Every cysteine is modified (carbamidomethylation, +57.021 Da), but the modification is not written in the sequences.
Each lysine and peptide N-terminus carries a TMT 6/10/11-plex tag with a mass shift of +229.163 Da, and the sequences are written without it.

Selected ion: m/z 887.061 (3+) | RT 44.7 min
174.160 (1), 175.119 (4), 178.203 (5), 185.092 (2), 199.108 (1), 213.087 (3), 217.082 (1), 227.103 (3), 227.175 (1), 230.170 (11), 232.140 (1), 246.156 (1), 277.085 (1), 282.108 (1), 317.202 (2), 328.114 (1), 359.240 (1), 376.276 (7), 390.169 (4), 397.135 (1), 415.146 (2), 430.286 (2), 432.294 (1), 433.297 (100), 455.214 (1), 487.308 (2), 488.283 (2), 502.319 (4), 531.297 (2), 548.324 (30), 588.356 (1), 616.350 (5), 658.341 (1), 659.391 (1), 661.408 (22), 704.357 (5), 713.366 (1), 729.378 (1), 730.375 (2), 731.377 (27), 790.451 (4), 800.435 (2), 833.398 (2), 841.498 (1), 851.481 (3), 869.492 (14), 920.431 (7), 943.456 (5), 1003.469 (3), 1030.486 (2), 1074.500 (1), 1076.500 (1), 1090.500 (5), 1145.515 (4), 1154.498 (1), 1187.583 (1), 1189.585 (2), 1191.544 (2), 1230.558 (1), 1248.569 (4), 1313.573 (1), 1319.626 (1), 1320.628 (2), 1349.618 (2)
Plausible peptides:
- SLGEDPDSDTTGTSM[Oxidation]SESEELAR, confident
Molecular formula: C102[13C]4H172N27[15N]O49S
Calculated mass: 2658.1653 Da
Backbone bonds with an ion: 16 of 22
Protein: Opioid growth factor receptor (Ogfr, Q99PG2)
Position in protein: 601-623
Taxon: Mus musculus
Fragment matches:
mz,ion
175.12,y1
230.17,cleaved tag
246.16,y2
317.20,b1
328.11,internal-DPD
359.24,y3
415.15,internal-DPDS
430.29,b2
487.31,b3
488.28,y4
588.36,a4
616.35,b4
704.36,y6
713.37,b5-H2O
731.38,b5
833.40,y7
920.43,y8
943.46,b7
1003.47,y9-CH4SO
1030.49,b8
1090.50,y10-CH4SO
1145.52,b9
1154.50,y10
1191.54,y11-CH4SO
1248.57,y12-CH4SO
1349.62,y13-CH4SO

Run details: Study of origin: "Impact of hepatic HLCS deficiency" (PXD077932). Source organism: Mus musculus. Sample details: run type: fraction series; material: liver; genotype: Hlcs floxed; time: 24 h fasted; tmt mix: eGFP-injected control and iCre-injected Hlcs liver knockout; fraction: 17. The sample was digested using trypsin. Acquisition details: instrument Orbitrap Fusion Lumos, fragmentation HCD.